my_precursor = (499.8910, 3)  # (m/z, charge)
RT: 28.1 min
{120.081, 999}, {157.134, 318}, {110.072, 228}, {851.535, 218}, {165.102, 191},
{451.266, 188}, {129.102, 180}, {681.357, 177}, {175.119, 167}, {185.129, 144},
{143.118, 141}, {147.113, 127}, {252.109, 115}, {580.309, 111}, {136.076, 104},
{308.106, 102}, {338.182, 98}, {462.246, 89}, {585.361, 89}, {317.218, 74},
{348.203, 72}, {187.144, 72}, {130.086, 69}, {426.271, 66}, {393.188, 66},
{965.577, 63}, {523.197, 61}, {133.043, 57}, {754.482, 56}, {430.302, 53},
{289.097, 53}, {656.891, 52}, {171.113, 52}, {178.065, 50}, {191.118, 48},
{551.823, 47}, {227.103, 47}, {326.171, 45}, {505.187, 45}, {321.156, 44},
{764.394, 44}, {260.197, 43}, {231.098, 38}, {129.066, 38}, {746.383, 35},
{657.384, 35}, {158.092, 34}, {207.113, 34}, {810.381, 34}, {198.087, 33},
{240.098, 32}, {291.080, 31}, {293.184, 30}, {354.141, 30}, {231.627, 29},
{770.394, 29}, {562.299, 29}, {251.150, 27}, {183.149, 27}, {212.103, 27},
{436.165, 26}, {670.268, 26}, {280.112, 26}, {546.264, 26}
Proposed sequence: FC[Carbamidomethyl]QSFM[Oxidation]TELYR (confident)
Elemental formula: C66H96N16O20S2
Monoisotopic mass: 1496.6428 Da
Cleavages seen: 9 of 10
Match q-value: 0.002
Protein: Glutamate dehydrogenase (Cthe_0374, A3DCD3)
Taxon: Acetivibrio thermocellus
Neutral mass: 1496.651 Da
Order taken from the database: F1-C2
Peak annotations:
{120.081, 999} imm(F), {157.134, 318} none, {110.072, 228} none, {851.535, 218} none, {165.102, 191} none,
{451.266, 188} y3+, {129.102, 180} none, {681.357, 177} y5+, {175.119, 167} y1+, {185.129, 144} none,
{143.118, 141} none, {147.113, 127} none, {252.109, 115} none, {580.309, 111} y4+, {136.076, 104} imm(Y),
{308.106, 102} b2+, {338.182, 98} y2+, {462.246, 89} none, {585.361, 89} none, {317.218, 74} none,
{348.203, 72} none, {187.144, 72} none, {130.086, 69} none, {426.271, 66} none, {393.188, 66} none,
{965.577, 63} none, {523.197, 61} b4+, {133.043, 57} imm(C(cam)), {754.482, 56} none, {430.302, 53} none,
{289.097, 53} none, {656.891, 52} none, {171.113, 52} none, {178.065, 50} none, {191.118, 48} none,
{551.823, 47} none, {227.103, 47} none, {326.171, 45} none, {505.187, 45} b4-H2O+, {321.156, 44} y2-NH3+,
{764.394, 44} y6-CH4SO+, {260.197, 43} none, {231.098, 38} none, {129.066, 38} none, {746.383, 35} none,
{657.384, 35} none, {158.092, 34} y1-NH3+, {207.113, 34} none, {810.381, 34} y6-H2O+, {198.087, 33} none,
{240.098, 32} none, {291.080, 31} none, {293.184, 30} none, {354.141, 30} none, {231.627, 29} none,
{770.394, 29} none, {562.299, 29} y4-H2O+, {251.150, 27} none, {183.149, 27} none, {212.103, 27} none,
{436.165, 26} b3+, {670.268, 26} b5+, {280.112, 26} a2+, {546.264, 26} none

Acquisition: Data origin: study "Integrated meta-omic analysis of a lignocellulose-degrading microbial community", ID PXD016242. Conditions of this sample: organism: SEM1b microbial consortium (Ruminiclostridium thermocellum, Coprothermobacter proteolyticus, Methanothermobacter thermautotrophicus and others); material: cells from culture; medium: spruce cellulose medium; time: 38 h. The peptides come from proteins digested with trypsin. MS/MS on Q Exactive, fragmentation by HCD.